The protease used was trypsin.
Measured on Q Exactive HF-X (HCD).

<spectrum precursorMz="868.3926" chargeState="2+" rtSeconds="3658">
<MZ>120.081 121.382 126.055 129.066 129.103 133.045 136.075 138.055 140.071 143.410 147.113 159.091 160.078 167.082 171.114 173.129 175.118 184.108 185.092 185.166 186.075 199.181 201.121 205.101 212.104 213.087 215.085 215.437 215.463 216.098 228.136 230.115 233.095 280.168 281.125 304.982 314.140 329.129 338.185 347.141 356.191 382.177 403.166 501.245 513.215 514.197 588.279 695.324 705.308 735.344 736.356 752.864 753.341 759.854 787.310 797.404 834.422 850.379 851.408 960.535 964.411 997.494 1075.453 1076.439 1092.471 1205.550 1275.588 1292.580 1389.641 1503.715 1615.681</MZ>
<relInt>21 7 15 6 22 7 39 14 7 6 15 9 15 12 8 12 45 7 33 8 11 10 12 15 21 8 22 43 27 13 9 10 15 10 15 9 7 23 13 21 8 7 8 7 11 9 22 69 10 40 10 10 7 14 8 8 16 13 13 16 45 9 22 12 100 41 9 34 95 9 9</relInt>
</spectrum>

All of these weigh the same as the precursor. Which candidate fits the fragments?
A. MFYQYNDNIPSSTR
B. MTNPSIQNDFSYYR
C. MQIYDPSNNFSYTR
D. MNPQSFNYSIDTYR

B: MTNPSIQNDFSYYR. b and y ions that find a matching peak: 1 for A, 14 for B, 1 for C and 3 for D.

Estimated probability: 99%
Annotation: 120.081 (imm F), 136.075 (imm Y), 167.082 (int PS-H2O), 173.129 (int SI-CO), 175.118 (y1), 184.108 (int NP-CO), 185.092 (int PS), 201.121 (int SI), 205.101 (a2), 212.104 (int NP), 215.085 (b2-H2O), 216.098 (int TN), 233.095 (b2), 329.129 (b3-H2O), 338.185 (y2), 347.141 (b3), 356.191 (int IQN), 501.245 (y3), 513.215 (b5-H2O), 514.197 (b5-NH3), 588.279 (y4), 695.324 (y11(2+)), 735.344 (y5), 850.379 (y6), 964.411 (y7), 1075.453 (y8-NH3), 1092.471 (y8), 1205.550 (y9), 1292.580 (y10), 1389.641 (y11)